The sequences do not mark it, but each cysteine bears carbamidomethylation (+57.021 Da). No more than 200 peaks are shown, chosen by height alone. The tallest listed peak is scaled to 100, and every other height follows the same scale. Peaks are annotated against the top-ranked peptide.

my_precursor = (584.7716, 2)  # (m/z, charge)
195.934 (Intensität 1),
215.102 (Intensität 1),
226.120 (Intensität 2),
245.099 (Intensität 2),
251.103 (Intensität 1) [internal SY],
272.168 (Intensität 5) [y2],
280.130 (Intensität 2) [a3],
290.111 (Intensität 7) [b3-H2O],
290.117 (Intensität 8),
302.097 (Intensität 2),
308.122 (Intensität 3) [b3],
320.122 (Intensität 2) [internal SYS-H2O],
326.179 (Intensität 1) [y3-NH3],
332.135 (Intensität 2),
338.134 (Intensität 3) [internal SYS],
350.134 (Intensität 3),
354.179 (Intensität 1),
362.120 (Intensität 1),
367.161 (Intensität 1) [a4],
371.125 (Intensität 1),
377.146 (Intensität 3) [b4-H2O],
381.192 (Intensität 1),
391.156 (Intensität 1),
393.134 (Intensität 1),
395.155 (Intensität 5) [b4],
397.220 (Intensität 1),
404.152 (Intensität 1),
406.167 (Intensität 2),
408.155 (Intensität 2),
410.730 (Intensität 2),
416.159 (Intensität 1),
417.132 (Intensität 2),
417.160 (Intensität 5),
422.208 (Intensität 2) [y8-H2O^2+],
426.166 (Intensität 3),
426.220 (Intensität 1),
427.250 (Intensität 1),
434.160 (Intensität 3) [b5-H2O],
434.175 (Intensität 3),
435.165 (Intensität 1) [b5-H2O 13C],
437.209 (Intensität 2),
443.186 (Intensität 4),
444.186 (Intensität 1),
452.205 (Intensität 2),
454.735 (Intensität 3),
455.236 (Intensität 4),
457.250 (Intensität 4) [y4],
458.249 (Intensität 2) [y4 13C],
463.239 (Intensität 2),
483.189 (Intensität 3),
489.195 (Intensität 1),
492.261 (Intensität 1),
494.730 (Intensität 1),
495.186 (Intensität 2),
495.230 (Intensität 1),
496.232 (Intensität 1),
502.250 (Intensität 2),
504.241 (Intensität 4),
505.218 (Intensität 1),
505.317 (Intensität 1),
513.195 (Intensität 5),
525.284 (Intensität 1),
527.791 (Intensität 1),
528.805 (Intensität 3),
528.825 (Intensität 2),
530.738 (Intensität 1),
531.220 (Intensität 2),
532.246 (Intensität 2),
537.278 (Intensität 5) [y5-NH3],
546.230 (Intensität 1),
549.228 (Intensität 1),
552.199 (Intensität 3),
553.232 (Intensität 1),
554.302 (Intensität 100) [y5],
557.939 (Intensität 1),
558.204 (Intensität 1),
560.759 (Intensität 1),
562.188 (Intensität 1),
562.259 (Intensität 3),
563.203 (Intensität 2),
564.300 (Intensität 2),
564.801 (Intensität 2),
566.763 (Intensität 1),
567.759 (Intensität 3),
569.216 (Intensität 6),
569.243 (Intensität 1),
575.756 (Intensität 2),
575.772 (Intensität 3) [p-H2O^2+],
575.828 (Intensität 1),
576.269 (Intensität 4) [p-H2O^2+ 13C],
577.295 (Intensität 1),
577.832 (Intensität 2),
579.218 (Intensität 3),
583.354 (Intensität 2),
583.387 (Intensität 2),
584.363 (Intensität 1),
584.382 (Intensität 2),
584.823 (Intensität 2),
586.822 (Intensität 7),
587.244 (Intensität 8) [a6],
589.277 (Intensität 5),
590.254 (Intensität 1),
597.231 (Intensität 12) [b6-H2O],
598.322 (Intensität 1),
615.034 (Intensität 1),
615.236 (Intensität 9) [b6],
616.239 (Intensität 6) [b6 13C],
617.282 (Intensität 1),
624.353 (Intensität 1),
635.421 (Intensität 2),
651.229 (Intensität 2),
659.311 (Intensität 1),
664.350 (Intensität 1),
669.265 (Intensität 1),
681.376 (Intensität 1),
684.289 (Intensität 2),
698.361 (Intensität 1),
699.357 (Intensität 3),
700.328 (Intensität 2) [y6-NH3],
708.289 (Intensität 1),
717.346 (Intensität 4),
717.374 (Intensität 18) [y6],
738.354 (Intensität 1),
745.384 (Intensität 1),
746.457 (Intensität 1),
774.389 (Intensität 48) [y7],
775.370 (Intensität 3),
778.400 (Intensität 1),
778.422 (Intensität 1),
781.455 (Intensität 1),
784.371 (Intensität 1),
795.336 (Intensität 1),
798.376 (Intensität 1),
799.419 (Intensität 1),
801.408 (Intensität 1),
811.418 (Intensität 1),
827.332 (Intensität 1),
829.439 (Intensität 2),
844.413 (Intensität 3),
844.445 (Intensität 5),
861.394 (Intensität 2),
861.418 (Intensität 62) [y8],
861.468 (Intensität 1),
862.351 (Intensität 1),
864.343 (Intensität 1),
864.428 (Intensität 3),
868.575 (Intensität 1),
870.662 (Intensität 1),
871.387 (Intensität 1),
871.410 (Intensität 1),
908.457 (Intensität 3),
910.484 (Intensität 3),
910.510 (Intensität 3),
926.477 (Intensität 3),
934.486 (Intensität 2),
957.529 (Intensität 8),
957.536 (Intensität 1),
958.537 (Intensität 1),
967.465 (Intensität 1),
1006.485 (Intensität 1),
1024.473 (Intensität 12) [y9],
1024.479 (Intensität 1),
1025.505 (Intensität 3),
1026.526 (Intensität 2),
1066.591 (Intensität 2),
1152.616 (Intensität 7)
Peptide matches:
1. GSYSGYPNAPR: 0.99
Calculated monoisotopic mass: 1167.5309 Da
Mass error: -1.9 ppm
Backbone bonds with an ion: 7 of 10
Source protein: TonB-dependent receptor (CCNA_01042, A0A0H3C705)
Residues: 811-821
Species: Caulobacter vibrioides
Neutral mass: 1167.529 Da

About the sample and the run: Species of origin: Caulobacter vibrioides NA1000. The sample: strain: NA1000; medium: PYE. The enzyme used for digestion was trypsin. For these measurements the instrument was timsTOF Pro.